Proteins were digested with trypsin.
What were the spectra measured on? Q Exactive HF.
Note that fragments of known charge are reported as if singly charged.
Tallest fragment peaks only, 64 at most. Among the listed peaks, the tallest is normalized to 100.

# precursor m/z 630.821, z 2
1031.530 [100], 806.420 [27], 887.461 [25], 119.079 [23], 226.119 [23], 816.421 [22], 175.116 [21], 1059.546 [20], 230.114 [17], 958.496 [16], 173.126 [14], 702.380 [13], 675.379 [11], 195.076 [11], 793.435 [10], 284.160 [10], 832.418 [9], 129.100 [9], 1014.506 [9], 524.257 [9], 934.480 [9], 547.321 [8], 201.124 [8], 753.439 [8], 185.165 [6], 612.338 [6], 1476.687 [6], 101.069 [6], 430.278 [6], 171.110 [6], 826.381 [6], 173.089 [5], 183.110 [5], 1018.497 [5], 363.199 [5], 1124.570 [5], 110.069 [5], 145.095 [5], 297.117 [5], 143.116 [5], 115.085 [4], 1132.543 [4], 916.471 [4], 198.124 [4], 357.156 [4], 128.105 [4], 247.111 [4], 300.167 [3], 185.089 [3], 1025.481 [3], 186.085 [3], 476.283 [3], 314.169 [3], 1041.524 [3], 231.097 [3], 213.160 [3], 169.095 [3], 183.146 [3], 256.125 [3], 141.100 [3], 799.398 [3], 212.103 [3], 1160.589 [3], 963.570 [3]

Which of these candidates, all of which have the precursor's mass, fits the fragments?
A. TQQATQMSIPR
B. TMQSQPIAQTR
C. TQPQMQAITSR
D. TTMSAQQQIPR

Candidate C. Matches among the b and y ions: 3 for A, 1 for B, 9 for C and 1 for D.

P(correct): 0.99
Labelled peaks: 1031.530 [y9]; 806.420 [y7]; 175.116 [y1]; 230.114 [b2]; 675.379 [y6]; 1014.506 [y9-NH3]; 934.480 [y8]; 547.321 [y5]; 363.199 [y3]; 916.471 [y8-H2O]; 476.283 [y4]; 212.103 [b2-H2O]